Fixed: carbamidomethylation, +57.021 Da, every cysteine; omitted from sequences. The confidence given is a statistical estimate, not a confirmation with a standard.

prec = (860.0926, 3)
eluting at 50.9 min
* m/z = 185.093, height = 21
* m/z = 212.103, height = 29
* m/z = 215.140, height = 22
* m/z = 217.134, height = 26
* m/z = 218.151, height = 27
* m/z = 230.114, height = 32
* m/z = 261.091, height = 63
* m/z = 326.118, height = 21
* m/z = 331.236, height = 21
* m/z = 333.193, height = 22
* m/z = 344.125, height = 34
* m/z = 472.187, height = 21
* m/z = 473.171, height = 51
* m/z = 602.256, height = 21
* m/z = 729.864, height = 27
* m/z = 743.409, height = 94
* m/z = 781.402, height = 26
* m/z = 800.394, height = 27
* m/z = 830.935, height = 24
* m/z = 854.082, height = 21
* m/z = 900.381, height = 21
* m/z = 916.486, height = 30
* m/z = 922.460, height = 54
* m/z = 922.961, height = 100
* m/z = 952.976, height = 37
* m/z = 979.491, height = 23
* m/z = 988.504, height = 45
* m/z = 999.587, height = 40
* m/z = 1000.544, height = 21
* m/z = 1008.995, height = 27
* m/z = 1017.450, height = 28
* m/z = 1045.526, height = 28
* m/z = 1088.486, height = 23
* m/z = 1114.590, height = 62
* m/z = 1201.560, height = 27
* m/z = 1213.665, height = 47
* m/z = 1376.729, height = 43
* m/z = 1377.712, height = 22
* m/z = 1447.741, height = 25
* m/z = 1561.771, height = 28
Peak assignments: [(218.151, "y2"), (331.236, "y3"), (743.409, "y6"), (1114.590, "y10"), (1213.665, "y11"), (1376.729, "y12"), (1447.741, "y13"), (1561.771, "y14"), (781.402, "y14²⁺"), (830.935, "y15²⁺"), (952.976, "y17²⁺"), (988.504, "y18²⁺"), (230.114, "b2"), (1017.450, "b9"), (979.491, "y18-H2O²⁺"), (212.103, "b2-H2O"), (344.125, "b3-NH3"), (472.187, "b4-H2O"), (473.171, "b4-NH3"), (900.381, "b8-H2O"), (854.082, "prec-H2O³⁺"), (261.091, "int. ME")]
Leading candidate: QTMELADEVNAYVDGAKPWELAK, probability 99%
PTMs: none
Elemental formula: C114H176N28O38S
Protein: Methionine--tRNA ligase (metG, A0A1B4LG83)
Observed mass: 2577.256 Da
Residues whose order the peaks leave open: Q1-T2, M3-L5, D7-E8, D14-K17, P18-E20, A22-K23

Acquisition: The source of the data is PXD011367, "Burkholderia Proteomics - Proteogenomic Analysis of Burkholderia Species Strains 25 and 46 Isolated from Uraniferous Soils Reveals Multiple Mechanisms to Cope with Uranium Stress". The sample material stems from Burkholderia sp. H5.7(2011). The sample: strain: SRS-46; genome: SAMN08567954; material: cells; treatment: untreated (no uranium); dose: 0 µM uranium; time: 1 day; medium: 4 M medium with 0.04% yeast extract. Digestion enzyme: trypsin. Instrument used: Q Exactive.